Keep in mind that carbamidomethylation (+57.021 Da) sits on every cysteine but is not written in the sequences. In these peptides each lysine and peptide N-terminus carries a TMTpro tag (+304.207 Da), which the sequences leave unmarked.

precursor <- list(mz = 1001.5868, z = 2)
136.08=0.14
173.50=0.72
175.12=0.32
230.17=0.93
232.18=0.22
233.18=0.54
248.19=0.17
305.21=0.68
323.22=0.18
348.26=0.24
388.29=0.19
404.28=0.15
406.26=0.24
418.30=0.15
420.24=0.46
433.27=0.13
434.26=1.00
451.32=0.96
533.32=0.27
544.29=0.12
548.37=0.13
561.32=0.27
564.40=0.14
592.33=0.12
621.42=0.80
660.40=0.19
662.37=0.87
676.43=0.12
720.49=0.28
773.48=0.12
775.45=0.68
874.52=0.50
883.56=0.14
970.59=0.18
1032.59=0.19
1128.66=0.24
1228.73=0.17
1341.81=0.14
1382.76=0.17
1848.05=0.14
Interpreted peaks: [(434.26, "b(1)"), (451.32, "y(1)"), (662.37, "b(3)"), (621.42, "y(3)"), (775.45, "b(4)"), (305.21, "tag ion"), (874.52, "b(5)"), (720.49, "y(4)"), (533.32, "b(2)"), (1128.66, "y(8)"), (406.26, "a(1)"), (1032.59, "b(7)"), (970.59, "y(6)"), (564.40, "y(2)"), (136.08, "Y immonium"), (883.56, "y(5)")]
Likeliest peptide: EVELVGTSYVGLK, 99%
Modified residues: only the fixed ones; Monoisotopic mass: 2001.1643 Da; Bonds covered: 11 of 12; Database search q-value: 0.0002; Protein match: Kelch-like protein 36 (Klhl36, Q66HD2); Taxon: Rattus norvegicus; Observed mass: 2001.159 Da; Residues the ladder does not order: G6-T7

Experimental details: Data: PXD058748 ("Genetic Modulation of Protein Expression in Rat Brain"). In terms of species, the sample is from Rattus norvegicus. The digestion used trypsin. Acquisition details: instrument Orbitrap Fusion, fragmentation HCD.